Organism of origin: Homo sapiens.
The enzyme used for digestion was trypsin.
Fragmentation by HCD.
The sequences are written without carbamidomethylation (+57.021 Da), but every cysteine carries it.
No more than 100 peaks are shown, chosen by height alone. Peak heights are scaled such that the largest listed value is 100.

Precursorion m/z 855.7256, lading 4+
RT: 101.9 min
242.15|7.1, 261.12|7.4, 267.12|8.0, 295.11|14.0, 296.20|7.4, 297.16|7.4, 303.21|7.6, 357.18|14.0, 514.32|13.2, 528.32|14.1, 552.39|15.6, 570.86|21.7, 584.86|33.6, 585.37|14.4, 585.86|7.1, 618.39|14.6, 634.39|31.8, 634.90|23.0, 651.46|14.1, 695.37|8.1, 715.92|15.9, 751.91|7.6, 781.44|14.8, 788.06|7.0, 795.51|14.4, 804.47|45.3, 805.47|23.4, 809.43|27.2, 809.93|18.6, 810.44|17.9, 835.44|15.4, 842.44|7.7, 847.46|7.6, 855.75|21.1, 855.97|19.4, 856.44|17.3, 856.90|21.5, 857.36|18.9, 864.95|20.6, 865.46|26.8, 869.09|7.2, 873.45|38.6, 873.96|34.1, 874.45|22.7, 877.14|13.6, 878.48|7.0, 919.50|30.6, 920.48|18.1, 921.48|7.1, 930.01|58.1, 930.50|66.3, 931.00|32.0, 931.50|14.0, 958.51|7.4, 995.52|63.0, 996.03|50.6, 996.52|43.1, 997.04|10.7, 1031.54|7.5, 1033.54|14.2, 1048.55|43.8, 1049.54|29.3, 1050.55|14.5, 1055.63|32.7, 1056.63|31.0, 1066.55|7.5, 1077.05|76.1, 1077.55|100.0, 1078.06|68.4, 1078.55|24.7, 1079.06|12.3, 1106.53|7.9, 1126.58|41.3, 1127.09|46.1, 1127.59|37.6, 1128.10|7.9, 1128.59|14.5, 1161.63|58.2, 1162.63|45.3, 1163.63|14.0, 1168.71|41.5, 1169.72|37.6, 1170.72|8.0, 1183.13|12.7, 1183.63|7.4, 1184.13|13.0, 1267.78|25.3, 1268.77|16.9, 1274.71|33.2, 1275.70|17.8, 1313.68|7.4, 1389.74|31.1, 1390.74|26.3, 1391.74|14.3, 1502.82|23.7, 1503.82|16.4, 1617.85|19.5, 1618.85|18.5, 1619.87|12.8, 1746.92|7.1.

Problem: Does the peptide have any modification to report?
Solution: No, there is none to report.

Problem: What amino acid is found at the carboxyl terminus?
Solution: K, lysine.

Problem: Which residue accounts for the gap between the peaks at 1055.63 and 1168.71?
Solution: Difference 113.08, in line with leucine or isoleucine (L/I) (residue mass 113.08).

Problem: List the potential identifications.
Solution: KKPVVVSGPYIVYMLQDLDILEDWTTIRK (near certain, 99%)

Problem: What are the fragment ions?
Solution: 242.15 int. LQ, 261.12 int. PY, 267.12 int. YM-CO, 295.11 int. YM, 296.20 int. PVV, 303.21 y2, 357.18 int. LQD, 528.32 b10²⁺, 552.39 b5, 584.86 b11²⁺, 585.37 b11²⁺ iso1, 618.39 y5, 634.39 b12²⁺, 651.46 b6, 695.37 y11²⁺, 715.92 b13²⁺, 751.91 y12²⁺, 781.44 b14²⁺, 795.51 b8, 804.47 y6, 805.47 y6 iso1, 809.43 y13²⁺, 864.95 y14-NH3²⁺, 873.45 y14²⁺, 873.96 y14²⁺ iso1, 919.50 y7, 930.01 y15²⁺, 930.50 y15²⁺ iso1, 931.00 y15²⁺ iso2, 931.50 y15²⁺ iso3, 995.52 y16²⁺, 996.03 y16²⁺ iso1, 996.52 y16²⁺ iso2, 1031.54 y8-NH3, 1048.55 y8, 1055.63 b10, 1056.63 b10 iso1, 1077.05 y17²⁺, 1077.55 y17²⁺ iso1, 1078.06 y17²⁺ iso2, 1078.55 y17²⁺ iso3, 1126.58 y18²⁺, 1127.09 y18²⁺ iso1, 1127.59 y18²⁺ iso2, 1128.10 y18²⁺ iso3, 1161.63 y9, 1162.63 y9 iso1, 1168.71 b11, 1169.72 b11 iso1, 1170.72 b11 iso2, 1183.13 y19²⁺, 1183.63 y19²⁺ iso1, 1184.13 y19²⁺ iso2, 1267.78 b12, 1268.77 b12 iso1, 1274.71 y10, 1275.70 y10 iso1, 1389.74 y11, 1390.74 y11 iso1, 1391.74 y11 iso2, 1502.82 y12, 1503.82 y12 iso1, 1617.85 y13, 1618.85 y13 iso1, 1619.87 y13 iso2